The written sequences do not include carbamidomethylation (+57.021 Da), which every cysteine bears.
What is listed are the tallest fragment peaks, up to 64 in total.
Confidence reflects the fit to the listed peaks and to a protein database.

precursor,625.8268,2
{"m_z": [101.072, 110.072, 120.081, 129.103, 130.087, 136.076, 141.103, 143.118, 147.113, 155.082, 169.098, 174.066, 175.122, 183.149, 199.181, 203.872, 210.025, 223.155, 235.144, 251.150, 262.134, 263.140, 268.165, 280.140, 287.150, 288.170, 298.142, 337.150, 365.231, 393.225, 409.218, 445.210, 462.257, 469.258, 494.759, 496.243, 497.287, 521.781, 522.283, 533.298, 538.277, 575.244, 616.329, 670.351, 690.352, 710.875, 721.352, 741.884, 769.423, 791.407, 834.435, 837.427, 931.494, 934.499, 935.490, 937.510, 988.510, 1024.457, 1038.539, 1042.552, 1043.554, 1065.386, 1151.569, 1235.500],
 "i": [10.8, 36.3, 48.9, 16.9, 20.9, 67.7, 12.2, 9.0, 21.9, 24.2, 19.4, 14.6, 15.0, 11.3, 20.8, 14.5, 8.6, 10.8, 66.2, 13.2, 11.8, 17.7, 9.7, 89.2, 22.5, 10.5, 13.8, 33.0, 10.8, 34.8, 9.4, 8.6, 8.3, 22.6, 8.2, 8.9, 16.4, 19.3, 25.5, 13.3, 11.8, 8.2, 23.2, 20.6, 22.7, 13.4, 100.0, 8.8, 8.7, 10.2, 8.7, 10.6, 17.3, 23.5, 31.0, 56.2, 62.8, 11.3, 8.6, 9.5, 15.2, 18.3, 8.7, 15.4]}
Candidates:
1. VYGPLPQSFDK	99%
Mods: none
Elemental formula: C59H87N13O17
Calculated mass: 1249.6343 Da
Matched intensity: 36%
Bonds covered: 7 of 10
Precursor neutral mass: 1249.639 Da
Cleavage: one end was not made by the enzyme
Labelled peaks: 147.11 = y(1) | 496.24 = y(4) | 721.35 = y(6) | 834.44 = y(7) | 931.49 = y(8) | 988.51 = y(9) | 494.76 = y(9)(2+) | 1151.57 = y(10) | 263.14 = b(2) | 129.10 = y(1)-18 | 130.09 = y(1)-17 | 235.14 = a(2) | 268.17 = int. GPL | 575.24 = int. PQSFD | 101.07 = Imm-Q | 120.08 = Imm-F | 136.08 = Imm-Y

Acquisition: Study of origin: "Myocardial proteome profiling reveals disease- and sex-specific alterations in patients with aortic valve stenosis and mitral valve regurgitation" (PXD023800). Sampled organism(s): Homo sapiens. Sample conditions: run type: pooled QC; method: Q Exactive HF-X, label-free data-dependent acquisition, unfractionated. Proteins were digested with trypsin. The peptide ions were fragmented by HCD.